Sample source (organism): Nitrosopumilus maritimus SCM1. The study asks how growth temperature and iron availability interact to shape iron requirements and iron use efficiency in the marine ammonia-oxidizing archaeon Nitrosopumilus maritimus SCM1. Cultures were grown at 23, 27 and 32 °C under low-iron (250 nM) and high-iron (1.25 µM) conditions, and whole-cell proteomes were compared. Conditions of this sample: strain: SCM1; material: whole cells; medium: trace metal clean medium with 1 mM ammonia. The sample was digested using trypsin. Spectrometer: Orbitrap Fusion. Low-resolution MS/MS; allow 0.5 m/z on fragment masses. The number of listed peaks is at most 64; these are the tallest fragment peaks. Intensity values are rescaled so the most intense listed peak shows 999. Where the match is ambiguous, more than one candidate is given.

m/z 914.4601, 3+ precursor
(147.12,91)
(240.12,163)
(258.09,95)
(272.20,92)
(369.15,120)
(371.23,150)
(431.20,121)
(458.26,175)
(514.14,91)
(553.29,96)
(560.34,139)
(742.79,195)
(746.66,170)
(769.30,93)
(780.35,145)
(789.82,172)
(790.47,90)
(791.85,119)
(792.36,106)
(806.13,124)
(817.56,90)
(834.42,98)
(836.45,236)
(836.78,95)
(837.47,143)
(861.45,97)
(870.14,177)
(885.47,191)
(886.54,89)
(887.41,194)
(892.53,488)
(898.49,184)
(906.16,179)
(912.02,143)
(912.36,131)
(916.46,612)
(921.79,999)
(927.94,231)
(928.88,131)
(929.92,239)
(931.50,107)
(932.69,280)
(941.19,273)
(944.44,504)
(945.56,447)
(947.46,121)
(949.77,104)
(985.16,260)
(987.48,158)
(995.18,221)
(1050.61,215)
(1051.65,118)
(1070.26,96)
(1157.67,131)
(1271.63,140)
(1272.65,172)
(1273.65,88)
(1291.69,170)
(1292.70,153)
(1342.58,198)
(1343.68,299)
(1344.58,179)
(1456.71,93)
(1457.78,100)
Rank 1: AIQMVNEQAHVANLTDQVKEM(ox)LDK
Assignment confidence: low, 50%
Could also be: AIQM(ox)VNEQAHVANLTDQVKEMLDK (very low, 10%)
These differ only in where the modification sits.
Precursor neutral mass: 2740.358 Da
Marked peaks (top candidate): 932.69 b17++ | 861.45 y7-NH3+ | 769.30 b7-NH3+ | 147.12 y1+